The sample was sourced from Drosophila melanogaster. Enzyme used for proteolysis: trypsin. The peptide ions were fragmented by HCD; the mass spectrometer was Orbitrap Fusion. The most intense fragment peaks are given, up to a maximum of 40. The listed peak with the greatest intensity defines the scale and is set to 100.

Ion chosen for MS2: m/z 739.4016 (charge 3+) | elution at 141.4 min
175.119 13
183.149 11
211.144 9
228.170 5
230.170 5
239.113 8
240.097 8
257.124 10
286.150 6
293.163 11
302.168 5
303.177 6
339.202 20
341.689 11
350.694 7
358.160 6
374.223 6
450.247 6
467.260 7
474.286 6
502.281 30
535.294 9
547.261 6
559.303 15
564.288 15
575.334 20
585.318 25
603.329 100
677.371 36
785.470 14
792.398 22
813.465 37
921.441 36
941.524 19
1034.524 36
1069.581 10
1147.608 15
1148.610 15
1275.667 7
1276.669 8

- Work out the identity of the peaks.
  {"y1": 175.12, "y2": 303.18, "y3": 450.25, "y4": 564.29, "y5": 677.37, "y6": 792.40, "y7": 921.44, "y8": 1034.52, "y9": 1147.61, "y10": 1275.67, "b2": 374.22, "b3": 502.28, "b4": 603.33, "b6": 813.47, "b7": 941.52, "b8": 1069.58, "y2-NH3": 286.15, "y4-NH3": 547.26, "b4-H2O": 585.32, "a3": 474.29, "a4": 575.33, "a6": 785.47, "PL-CO internal": 183.15, "PL internal": 211.14, "QQ internal": 257.12, "PLQ internal": 339.20, "LED internal": 358.16, "PLQQ internal": 467.26, "whole tag": 230.17, "y9 M+1": 1148.61, "y10 M+1": 1276.67}

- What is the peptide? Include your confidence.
  (+229.16)-GSQTPLQQLLEDINFQR
Certainty: 0.99
Next best: none close

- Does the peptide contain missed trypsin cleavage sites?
  No site was missed.

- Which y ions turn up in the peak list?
  y1, y2, y3, y4, y5, y6, y7, y8, y9 and y10.

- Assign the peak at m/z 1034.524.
  m/z 1034.524 is labelled y8, which refers to the last 8 residues (LEDINFQR), charge 1+.